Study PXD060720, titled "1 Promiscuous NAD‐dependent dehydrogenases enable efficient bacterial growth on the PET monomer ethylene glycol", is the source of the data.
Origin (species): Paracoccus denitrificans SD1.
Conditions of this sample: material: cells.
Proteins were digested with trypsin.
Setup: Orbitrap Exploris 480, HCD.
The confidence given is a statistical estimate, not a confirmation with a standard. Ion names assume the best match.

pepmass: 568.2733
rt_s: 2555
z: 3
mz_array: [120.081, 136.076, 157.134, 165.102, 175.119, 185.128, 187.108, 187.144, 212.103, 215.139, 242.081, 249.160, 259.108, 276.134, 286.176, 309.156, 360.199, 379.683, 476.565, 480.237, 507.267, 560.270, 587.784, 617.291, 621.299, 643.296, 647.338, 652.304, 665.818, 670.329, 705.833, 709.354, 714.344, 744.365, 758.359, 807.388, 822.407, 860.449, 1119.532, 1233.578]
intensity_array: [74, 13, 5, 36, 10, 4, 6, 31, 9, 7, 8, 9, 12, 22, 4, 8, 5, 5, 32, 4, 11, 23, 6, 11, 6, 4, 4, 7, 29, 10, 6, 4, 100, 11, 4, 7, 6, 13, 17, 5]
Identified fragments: y1 175.119, y3 360.199, y4 507.267, y5 670.329, y6 807.388, y9 1119.532, y9^2+ 560.270, y10 1233.578, y10^2+ 617.291, y11^2+ 665.818, y12^2+ 714.344, y12^3+ 476.565, b2 276.134, y12-NH3^2+ 705.833, b2-NH3 259.108, internal PN 212.103, internal PPN 309.156, internal PPNPSQ 621.299, immonium F 120.081, immonium Y 136.076
Likeliest peptide: FQPPNPSQHYFGQR
ID confidence: 0.99
Lower-ranked matches: none close
Modifications: none | Formula: C78H107N23O21 | Monoisotopic mass: 1701.8012 Da | Protein's organism: Paracoccus denitrificans | Order not fixed by the main ion series: F1-Q2, P6-Q8, G12-Q13